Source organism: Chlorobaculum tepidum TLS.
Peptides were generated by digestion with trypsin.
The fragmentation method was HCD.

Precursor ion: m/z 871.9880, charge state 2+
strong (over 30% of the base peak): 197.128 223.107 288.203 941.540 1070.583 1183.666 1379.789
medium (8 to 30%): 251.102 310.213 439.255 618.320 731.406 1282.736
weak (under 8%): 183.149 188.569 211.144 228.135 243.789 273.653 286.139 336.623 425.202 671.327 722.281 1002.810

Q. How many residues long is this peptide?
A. It has 16 residues.

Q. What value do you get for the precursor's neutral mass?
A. 1741.961 Da, found by subtracting 1.00728 from the m/z and multiplying the difference by 2.

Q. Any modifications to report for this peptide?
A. No reportable modification.

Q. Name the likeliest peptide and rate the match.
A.
* SYLPVIEPLLGTGDLR [99%]

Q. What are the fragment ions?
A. 183.149 (int LP-CO) | 197.128 (int PV) | 211.144 (int LP) | 223.107 (a(2)) | 251.102 (b(2)) | 286.139 (int GDL) | 288.203 (y(2)) | 310.213 (int LPV) | 439.255 (int PVIE) | 618.320 (y(6)) | 731.406 (y(7)) | 941.540 (y(9)) | 1070.583 (y(10)) | 1183.666 (y(11)) | 1282.736 (y(12)) | 1379.789 (y(13))

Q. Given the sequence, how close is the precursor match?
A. Error 0.0 ppm vs. calculated m/z 871.9880.

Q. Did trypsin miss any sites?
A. No, none.